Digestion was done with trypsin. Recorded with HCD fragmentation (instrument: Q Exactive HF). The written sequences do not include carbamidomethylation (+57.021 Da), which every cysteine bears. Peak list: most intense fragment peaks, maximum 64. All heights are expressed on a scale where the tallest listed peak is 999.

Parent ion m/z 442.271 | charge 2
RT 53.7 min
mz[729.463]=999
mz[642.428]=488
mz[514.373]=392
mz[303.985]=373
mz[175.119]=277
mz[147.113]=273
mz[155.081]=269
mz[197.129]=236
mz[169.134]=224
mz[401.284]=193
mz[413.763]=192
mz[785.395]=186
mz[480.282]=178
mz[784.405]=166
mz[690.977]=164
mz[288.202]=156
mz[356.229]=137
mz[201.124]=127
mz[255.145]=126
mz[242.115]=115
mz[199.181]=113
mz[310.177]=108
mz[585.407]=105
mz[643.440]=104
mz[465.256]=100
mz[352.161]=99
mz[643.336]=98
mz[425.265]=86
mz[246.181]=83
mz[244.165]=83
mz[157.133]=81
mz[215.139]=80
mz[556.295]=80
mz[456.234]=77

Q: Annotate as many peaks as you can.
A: b2 155.081 | y1 175.119 | b3 242.115 | y2 288.202 | b5-H2O 352.161 | y7-H2O(2+) 356.229 | y3 401.284 | y8(2+) 413.763 | y4 514.373 | y5 585.407 | y6 642.428 | y7 729.463

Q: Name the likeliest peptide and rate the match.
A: GPSGALLLR
Conf.: 99%
Other possibilities: none

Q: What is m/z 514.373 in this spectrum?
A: Peak m/z 514.373 -> y4: the last 4 residues (LLLR), charge 1+.

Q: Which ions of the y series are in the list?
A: y1, y2, y3, y4, y5, y6, y7 and y8.

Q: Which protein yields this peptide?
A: Vasopressin-neurophysin 2-copeptin (AVP, P01180), residues 139 to 147.